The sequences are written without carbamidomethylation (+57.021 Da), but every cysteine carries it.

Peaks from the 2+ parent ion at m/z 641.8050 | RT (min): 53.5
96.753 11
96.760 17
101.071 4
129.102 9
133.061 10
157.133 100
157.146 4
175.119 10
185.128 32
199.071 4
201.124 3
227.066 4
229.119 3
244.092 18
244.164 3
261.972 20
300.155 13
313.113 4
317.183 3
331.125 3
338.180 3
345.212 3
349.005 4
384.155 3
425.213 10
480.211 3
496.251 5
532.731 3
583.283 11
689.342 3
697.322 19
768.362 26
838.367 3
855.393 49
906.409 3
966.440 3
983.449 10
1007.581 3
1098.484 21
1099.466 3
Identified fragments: 175.119 -> y1; 338.180 -> y2; 425.213 -> y3; 496.251 -> y4; 583.283 -> y5; 697.322 -> y6; 768.362 -> y7; 855.393 -> y8; 983.449 -> y9; 1098.484 -> y10; 185.128 -> b2; 300.155 -> b3; 838.367 -> y8-NH3; 157.133 -> a2; 201.124 -> ID-CO internal; 229.119 -> ID internal; 244.092 -> DQ internal; 313.113 -> DQS-H2O internal; 331.125 -> DQS internal; 101.071 -> imm. Q
Best candidate: AIDQSANSASYR, 0.99
Elemental formula: C52H83N17O21 | Theoretical neutral mass: 1281.5949 Da | Precursor error: +0.4 ppm | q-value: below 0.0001 | Order taken from the database: A1-I2

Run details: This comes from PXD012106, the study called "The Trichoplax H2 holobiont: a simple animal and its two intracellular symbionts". The sample was sourced from Trichoplax sp. H2. The sample: material: whole animals. The proteins were cleaved with trypsin. The mass spectrometer used was Q Exactive, with HCD as the fragmentation method.